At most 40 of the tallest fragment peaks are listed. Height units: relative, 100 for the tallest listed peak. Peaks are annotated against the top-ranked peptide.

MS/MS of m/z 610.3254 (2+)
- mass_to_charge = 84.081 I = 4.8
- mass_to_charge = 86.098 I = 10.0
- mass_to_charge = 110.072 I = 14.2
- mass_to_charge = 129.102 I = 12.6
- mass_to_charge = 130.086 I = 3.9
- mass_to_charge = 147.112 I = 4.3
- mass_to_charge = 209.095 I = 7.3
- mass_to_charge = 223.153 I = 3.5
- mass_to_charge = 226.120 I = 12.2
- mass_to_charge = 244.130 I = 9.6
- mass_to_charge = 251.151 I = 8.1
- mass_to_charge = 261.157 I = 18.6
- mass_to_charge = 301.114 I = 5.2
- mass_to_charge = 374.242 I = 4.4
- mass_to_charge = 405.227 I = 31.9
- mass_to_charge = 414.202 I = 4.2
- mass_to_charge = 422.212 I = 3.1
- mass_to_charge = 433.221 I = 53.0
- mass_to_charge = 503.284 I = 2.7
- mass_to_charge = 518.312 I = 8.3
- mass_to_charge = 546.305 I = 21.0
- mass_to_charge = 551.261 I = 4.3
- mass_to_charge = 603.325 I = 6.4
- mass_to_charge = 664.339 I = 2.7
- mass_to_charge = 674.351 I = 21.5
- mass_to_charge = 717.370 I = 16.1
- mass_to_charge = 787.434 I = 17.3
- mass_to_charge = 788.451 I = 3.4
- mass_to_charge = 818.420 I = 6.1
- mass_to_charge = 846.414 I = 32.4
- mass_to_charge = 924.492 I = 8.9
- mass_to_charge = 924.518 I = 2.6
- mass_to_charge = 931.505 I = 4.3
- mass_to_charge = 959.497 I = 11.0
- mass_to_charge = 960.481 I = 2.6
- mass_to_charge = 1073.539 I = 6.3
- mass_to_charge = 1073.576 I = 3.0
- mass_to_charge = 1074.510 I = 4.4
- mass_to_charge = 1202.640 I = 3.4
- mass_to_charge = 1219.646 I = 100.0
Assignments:
  1219.646 precursor
  433.221 b4
  846.414 b8
  405.227 a4
  674.351 y6
  546.305 b5
  261.157 y2
  787.434 y7
  717.370 b7
  110.072 imm(H)
  129.102 y1-H2O
  959.497 b9
  86.098 imm(L/I)
  244.130 y2-NH3
  924.492 y8
  518.312 a5
  251.151 int(LH)
  603.325 b6
  1073.539 b10
  818.420 a8
  301.114 int(GNE)
  84.081 imm(K-NH3)
  374.242 y3
  931.505 a9
  147.112 y1
  414.202 int(LGNE)
  130.086 y1-NH3
  503.284 y4
Peptide matches:
- (pyro)-QALHLGNEINK (near certain, 99%)
Modified residues: cyclisation to pyroglutamate on the N-terminus | Elemental formula: C53H86N16O17 | Mass error: +0.5 ppm | Backbone bonds with an ion: 8 of 10 | Order not shown by the fragments: Q1-L3

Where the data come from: The sample was prepared from Schistosoma haematobium. Conditions of this sample: run type: fraction series; strain: Egyptian strain; extract: OFFGEL fraction, trypsin digest; fraction: 15. Peptides were generated by digestion with trypsin. Instrument = TripleTOF 5600.